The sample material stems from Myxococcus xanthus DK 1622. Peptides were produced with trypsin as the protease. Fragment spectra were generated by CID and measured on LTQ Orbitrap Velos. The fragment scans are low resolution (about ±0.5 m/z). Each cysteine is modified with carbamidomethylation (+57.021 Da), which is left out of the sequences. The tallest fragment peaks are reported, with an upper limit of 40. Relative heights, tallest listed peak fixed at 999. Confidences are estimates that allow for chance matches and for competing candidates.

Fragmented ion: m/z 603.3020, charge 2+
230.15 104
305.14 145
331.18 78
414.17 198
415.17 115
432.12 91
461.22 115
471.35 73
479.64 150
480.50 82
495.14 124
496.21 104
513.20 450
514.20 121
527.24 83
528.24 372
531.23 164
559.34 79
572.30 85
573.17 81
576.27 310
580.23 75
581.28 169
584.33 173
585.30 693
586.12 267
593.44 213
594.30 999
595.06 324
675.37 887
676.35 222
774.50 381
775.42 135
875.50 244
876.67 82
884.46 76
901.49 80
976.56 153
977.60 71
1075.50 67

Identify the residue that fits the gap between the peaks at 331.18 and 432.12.
Gap of 100.94 observed, consistent with residue mass 101.05 for threonine (T).

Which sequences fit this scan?
DNTTVVDGVGTK
Confidence: firm

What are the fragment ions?
  230.15 b2 or y2-H2O
  305.14 y3
  331.18 b3
  414.17 b4-H2O
  432.12 b4
  461.22 y5
  513.20 b5-H2O
  531.23 b5
  559.34 y6-NH3
  576.27 y6
  594.30 p-H2O^2
  675.37 y7
  676.35 y7 iso1
  774.50 y8
  775.42 y8 iso1
  875.50 y9
  876.67 y9 iso1
  884.46 b9-NH3
  901.49 b9
  976.56 y10
  977.60 y10 iso1

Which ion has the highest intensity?
Assignment for m/z 594.30: p-H2O^2, i.e. the whole peptide after loss of water.

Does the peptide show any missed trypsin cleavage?
No, none.

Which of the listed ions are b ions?
b3, b4, b5 and b9.

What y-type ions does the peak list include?
y3, y5, y6, y7, y8, y9 and y10.